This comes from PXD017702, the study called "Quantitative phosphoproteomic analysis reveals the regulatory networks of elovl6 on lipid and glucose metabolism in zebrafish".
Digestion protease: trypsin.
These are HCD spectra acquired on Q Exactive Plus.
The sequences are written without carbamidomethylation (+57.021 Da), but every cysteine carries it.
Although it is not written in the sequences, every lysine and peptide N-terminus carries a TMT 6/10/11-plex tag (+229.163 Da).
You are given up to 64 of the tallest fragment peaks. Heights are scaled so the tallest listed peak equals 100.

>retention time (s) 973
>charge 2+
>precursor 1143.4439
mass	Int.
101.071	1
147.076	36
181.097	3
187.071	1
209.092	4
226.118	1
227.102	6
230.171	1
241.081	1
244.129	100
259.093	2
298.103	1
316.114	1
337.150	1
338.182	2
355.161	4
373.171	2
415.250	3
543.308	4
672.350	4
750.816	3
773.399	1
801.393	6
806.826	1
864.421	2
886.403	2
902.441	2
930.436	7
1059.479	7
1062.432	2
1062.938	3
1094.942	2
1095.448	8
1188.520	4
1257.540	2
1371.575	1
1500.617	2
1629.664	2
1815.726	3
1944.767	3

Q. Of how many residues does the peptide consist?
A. 17 residues long.

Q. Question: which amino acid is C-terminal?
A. The residue is glutamine (Q).

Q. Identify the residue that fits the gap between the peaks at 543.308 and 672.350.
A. The step is 129.042; glutamate (E) has residue mass 129.043 and matches it.

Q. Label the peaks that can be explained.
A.
y1 +Q 147.076
y2 +P 244.129
y3 +E 373.171
b2 +GQ 415.250
b3 +Q 543.308
b4 +E 672.350
b5 +E 801.393
b6 +E 930.436
b7 +E 1059.479
b8 +E 1188.520
y2-H2O 226.118
y2-NH3 227.102
y3-H2O 355.161
b9-H3PO4 1257.540
b10-H3PO4 1371.575
b11-H3PO4 1500.617
b12-H3PO4 1629.664
b14-H3PO4 1815.726
b15-H3PO4 1944.767
a5 773.399
a6 902.441
int EG 187.071
int EE-H2O 241.081
int EE 259.093
int EEG-H2O 298.103
int EEG 316.114
immonium Q 101.071
tag ion 230.171

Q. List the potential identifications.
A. GQQEEEEES[+79.9663]NEEGEEPQ, probability 99%

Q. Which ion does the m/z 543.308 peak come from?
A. At m/z 543.308 the ion is b3, which denotes the first 3 residues (GQQ), charge 1+.

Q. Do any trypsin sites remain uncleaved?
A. Missed cleavages: none.